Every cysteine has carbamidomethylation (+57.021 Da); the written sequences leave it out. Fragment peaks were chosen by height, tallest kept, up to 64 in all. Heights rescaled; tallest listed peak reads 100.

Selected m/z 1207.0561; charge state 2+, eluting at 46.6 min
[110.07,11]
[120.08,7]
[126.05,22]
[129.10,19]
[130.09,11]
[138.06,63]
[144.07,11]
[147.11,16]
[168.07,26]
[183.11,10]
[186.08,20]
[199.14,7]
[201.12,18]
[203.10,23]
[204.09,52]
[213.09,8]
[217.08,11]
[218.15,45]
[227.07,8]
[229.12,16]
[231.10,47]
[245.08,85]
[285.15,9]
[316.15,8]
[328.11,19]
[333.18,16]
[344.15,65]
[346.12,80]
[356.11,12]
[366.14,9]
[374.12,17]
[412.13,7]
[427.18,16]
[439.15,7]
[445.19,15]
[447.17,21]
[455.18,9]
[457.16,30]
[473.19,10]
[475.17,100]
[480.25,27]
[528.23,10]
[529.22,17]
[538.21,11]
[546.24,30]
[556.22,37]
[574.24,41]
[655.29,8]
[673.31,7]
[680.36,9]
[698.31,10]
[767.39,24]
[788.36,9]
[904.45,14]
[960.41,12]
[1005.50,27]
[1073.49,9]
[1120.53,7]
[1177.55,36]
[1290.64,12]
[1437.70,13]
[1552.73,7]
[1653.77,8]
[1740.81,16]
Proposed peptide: TEDEVVSTDFLGDTHSSIFDAK 0.99
Modified residues: none; Species: Homo sapiens; Precursor neutral mass: 2412.098 Da; Residues whose order the peaks leave open: T1-E2, S17-I18
Fragment ions: 110.07: H immonium, 120.08: F immonium, 129.10: y1-H2O, 130.09: y1-NH3, 147.11: y1, 199.14: int VV, 201.12: y2-NH3, 203.10: a2, 213.09: b2-H2O, 217.08: int TD, 218.15: y2, 227.07: int ED-H2O, 229.12: int EV, 231.10: b2, 245.08: int ED, 316.15: y3-NH3, 328.11: b3-H2O, 333.18: y3, 344.15: int DEV, 346.12: b3, 356.11: int EDE-H2O, 374.12: int EDE, 447.17: a4, 457.16: b4-H2O, 473.19: int EDEV, 475.17: b4, 480.25: y4, 546.24: a5, 556.22: b5-H2O, 574.24: b5, 655.29: b6-H2O, 680.36: y6, 767.39: y7, 904.45: y8, 1005.50: y9, 1120.53: y10, 1177.55: y11, 1290.64: y12, 1437.70: y13, 1552.73: y14, 1653.77: y15, 1740.81: y16

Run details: The sample is from Homo sapiens. Recorded for this sample: material: ejaculated spermatozoa. Fragmented by HCD.